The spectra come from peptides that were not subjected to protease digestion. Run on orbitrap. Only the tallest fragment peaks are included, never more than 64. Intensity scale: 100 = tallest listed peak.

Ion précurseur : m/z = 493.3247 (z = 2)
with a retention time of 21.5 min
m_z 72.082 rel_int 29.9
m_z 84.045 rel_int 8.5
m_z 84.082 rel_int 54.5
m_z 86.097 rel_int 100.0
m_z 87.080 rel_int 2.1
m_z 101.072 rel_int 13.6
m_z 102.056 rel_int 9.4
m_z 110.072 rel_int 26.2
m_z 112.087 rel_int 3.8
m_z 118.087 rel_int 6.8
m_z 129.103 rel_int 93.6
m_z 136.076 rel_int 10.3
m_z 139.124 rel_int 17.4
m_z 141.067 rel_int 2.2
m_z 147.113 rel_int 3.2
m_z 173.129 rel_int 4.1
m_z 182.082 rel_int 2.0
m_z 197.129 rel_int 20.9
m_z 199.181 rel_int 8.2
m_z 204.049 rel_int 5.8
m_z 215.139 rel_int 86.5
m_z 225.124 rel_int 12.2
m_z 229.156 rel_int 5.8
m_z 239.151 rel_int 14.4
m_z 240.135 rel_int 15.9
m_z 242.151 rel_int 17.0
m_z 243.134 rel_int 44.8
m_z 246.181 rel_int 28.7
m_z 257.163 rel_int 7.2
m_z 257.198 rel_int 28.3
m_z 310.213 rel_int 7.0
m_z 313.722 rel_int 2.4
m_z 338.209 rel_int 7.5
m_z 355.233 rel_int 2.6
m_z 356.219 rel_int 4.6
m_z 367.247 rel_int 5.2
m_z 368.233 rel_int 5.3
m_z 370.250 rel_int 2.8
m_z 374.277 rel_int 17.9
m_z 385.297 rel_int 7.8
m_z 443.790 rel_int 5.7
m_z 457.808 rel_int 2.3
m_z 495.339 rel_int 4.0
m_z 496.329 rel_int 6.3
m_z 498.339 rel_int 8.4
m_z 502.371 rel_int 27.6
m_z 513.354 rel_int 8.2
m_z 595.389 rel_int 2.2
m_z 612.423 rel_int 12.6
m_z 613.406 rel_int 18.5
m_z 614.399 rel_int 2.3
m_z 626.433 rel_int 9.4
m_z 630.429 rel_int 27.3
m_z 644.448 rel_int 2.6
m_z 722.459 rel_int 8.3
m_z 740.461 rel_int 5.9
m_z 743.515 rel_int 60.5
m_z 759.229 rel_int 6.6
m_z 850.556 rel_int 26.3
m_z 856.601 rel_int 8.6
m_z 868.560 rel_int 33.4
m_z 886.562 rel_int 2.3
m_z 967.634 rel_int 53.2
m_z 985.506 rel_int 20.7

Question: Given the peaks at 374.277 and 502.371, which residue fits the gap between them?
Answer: The residue mass of lysine (K) is 128.095, which matches the gap of 128.094.

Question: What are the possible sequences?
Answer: ELIQKKKV
Confidence in the match: 99%
Next best: none

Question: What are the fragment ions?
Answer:
  72.082 V immonium
  84.045 E-H2O immonium
  84.082 K-NH3 immonium
  86.097 L/I immonium
  101.072 Q immonium
  102.056 a1+
  118.087 y1+
  215.139 a2+
  225.124 b2-H2O+
  229.156 y2-NH3+
  242.151 int. IQ
  243.134 b2+
  246.181 y2+
  257.163 int. QK
  257.198 int. KK
  338.209 b3-H2O+
  355.233 int. LIQ
  356.219 b3+
  374.277 y3+
  498.339 int. IQKK
  502.371 y4+
  513.354 int. QKKK
  613.406 y5-NH3+
  630.429 y5+
  722.459 b6-H2O+
  740.461 b6+
  743.515 y6+
  850.556 b7-H2O+
  856.601 y7+
  868.560 b7+

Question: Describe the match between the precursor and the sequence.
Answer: Calc. m/z 493.3239, error +1.7 ppm.